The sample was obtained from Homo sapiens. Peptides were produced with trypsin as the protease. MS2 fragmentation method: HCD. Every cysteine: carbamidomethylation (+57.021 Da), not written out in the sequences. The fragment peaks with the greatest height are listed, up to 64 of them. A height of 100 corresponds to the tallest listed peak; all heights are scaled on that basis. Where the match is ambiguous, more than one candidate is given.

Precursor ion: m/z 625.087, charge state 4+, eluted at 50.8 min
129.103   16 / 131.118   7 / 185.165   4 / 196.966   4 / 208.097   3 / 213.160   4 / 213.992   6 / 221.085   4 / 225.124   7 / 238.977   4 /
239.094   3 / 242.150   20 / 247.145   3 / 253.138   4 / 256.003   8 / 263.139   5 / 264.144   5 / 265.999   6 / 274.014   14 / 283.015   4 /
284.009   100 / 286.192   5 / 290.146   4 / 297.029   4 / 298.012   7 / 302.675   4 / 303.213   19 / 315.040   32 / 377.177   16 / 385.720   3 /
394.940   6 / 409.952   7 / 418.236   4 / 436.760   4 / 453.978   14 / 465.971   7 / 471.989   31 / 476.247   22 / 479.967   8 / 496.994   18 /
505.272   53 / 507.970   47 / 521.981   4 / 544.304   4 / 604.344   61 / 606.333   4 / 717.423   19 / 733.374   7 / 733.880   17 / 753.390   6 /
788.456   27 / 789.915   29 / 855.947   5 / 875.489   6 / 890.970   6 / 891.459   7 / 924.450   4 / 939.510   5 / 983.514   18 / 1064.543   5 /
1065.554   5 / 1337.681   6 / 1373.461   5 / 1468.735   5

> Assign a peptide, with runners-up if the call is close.
IQKYSEGEIRFNLMAIVSDRK
Posterior probability: 0.99

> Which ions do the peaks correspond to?
ion	m/z
y1-H2O	129.103
b2-NH3	225.124
b2	242.150
y4(2+)	253.138
y2-NH3	286.192
y5(2+)	302.675
y2	303.213
y3	418.236
y4	505.272
y5	604.344
y6	717.423
b12(2+)	733.374
y7	788.456
b13(2+)	789.915
b15(2+)	890.970
y16(2+)	939.510
y18(2+)	1064.543

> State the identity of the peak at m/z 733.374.
The ion b12(2+) gives the peak at m/z 733.374; it corresponds to the first 12 residues (IQKYSEGEIRFN), charge 2+.

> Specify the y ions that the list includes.
y2, y3, y4, y5, y6, y7, y16 and y18.

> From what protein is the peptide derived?
Ubiquitin carboxyl-terminal hydrolase isozyme L5 (UCHL5, Q9Y5K5), residues 208 to 228.

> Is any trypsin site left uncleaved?
3; cleavage was missed after K3, R10 and R20.